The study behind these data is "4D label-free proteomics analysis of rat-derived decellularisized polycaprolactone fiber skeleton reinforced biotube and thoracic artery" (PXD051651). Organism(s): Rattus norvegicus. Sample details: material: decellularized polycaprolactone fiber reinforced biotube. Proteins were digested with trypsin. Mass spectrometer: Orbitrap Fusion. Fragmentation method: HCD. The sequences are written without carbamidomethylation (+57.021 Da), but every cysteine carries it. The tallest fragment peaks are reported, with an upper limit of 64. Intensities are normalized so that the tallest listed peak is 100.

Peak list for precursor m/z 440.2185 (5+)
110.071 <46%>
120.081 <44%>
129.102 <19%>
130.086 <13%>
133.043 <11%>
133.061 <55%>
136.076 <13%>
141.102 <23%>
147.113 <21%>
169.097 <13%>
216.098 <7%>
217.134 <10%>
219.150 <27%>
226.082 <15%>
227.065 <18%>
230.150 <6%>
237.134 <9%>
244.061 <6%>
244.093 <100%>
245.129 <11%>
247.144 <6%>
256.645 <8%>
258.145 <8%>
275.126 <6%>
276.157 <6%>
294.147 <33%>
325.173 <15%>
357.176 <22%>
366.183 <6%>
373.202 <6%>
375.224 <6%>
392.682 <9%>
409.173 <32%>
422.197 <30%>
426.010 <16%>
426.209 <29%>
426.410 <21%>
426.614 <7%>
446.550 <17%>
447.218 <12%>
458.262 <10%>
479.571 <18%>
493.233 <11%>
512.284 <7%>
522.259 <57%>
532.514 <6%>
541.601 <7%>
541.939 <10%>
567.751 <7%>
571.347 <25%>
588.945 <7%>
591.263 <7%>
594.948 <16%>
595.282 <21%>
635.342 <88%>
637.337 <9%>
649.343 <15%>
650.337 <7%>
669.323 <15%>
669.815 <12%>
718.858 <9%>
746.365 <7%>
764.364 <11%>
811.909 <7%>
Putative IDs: {"APFVCSVVHEGLHN[+0.9840]HHVEK": "98%"}
Modifications: deamidation on N14
Formula: C97H145N29O28S
Calculated mass: 2196.0535 Da
Precursor mass error: +1.2 ppm
Bonds covered: 12 of 18
Precursor neutral mass: 2196.056 Da
Peak identities:
110.071 <46%> (imm H)
120.081 <44%> (imm F)
129.102 <19%> (y1-18)
130.086 <13%> (y1-17)
133.043 <11%> (imm C(cam))
133.061 <55%> (n/a)
136.076 <13%> (n/a)
141.102 <23%> (a2)
147.113 <21%> (y1)
169.097 <13%> (b2)
216.098 <7%> (n/a)
217.134 <10%> (n/a)
219.150 <27%> (n/a)
226.082 <15%> (n/a)
227.065 <18%> (n/a)
230.150 <6%> (n/a)
237.134 <9%> (n/a)
244.061 <6%> (n/a)
244.093 <100%> (n/a)
245.129 <11%> (n/a)
247.144 <6%> (n/a)
256.645 <8%> (y4^2)
258.145 <8%> (y2-18)
275.126 <6%> (n/a)
276.157 <6%> (y2)
294.147 <33%> (n/a)
325.173 <15%> (y5^2)
357.176 <22%> (n/a)
366.183 <6%> (n/a)
373.202 <6%> (n/a)
375.224 <6%> (y3)
392.682 <9%> (n/a)
409.173 <32%> (n/a)
422.197 <30%> (n/a)
426.010 <16%> (y18^5)
426.209 <29%> (y18^5 M+1)
426.410 <21%> (y18^5 M+2)
426.614 <7%> (y18^5 M+3)
446.550 <17%> (y11^3)
447.218 <12%> (n/a)
458.262 <10%> (n/a)
479.571 <18%> (y12^3)
493.233 <11%> (n/a)
512.284 <7%> (y4)
522.259 <57%> (n/a)
532.514 <6%> (n/a)
541.601 <7%> (y14^3)
541.939 <10%> (y14^3 M+1)
567.751 <7%> (n/a)
571.347 <25%> (n/a)
588.945 <7%> (n/a)
591.263 <7%> (internal PFVCS)
594.948 <16%> (y15^3)
595.282 <21%> (y15^3 M+1)
635.342 <88%> (n/a)
637.337 <9%> (n/a)
649.343 <15%> (y5)
650.337 <7%> (n/a)
669.323 <15%> (y11^2)
669.815 <12%> (n/a)
718.858 <9%> (y12^2)
746.365 <7%> (y6-18)
764.364 <11%> (y6)
811.909 <7%> (y14^2)